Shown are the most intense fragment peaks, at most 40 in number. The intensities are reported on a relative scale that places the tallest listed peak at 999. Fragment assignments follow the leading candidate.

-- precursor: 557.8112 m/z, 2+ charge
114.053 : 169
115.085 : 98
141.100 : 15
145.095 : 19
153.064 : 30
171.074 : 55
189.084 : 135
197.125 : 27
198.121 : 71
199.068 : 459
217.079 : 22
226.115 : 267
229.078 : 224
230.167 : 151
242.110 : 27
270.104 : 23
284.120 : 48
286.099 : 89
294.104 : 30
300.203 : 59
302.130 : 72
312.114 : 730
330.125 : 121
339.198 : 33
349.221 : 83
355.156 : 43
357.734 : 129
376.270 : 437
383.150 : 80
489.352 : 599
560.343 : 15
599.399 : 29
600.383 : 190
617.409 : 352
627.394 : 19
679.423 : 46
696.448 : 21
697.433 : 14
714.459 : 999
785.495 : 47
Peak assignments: 376.270 y(1) +K[TMT6plex] | 489.352 y(2) +L | 617.409 y(3) +Q | 714.459 y(4) +P | 357.734 y(4)^2 | 785.495 y(5) +A | 114.053 b(1) +[Acetyl]-A | 229.078 b(2) +D | 330.125 b(3) +T | 599.399 y(3)-H2O | 600.383 y(3)-NH3 | 696.448 y(4)-H2O | 697.433 y(4)-NH3 | 349.221 y(4)-NH3^2 | 312.114 b(3)-H2O | 383.150 b(4)-H2O | 302.130 a(3) | 189.084 int. DT-CO | 198.121 int. PQ-CO | 199.068 int. DT-H2O | 217.079 int. DT | 226.115 int. PQ | 339.198 int. PQL | 230.167 cleaved tag
Top hit: [Acetyl]-ADTAPQLK[TMT6plex]
Match probability: 0.99
Modifications: acetylation on the N-terminus and a TMT 6/10/11-plex tag on K8
Monoisotopic mass: 1113.6233 Da
Error: -13.8 ppm
Matched intensity: 89%
Backbone bonds with an ion: 7 of 7
From protein: m7GpppX diphosphatase (Dcps, Q9DAR7)
Position in protein: 2-9
Protein's organism: Mus musculus
Observed mass: 1113.608 Da
Residues whose order the peaks leave open: none

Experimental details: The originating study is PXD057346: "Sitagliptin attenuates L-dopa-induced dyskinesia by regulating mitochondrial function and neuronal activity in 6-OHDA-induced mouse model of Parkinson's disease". Sampled organism(s): Mus musculus. Sample details: run type: fraction series; material: striatum; mixed conditions: vehicle + L-dopa and sitagliptin + L-dopa; fraction: fraction 01. The peptides result from digestion with trypsin. The instrument was Orbitrap Exploris 240, and the fragmentation method was HCD.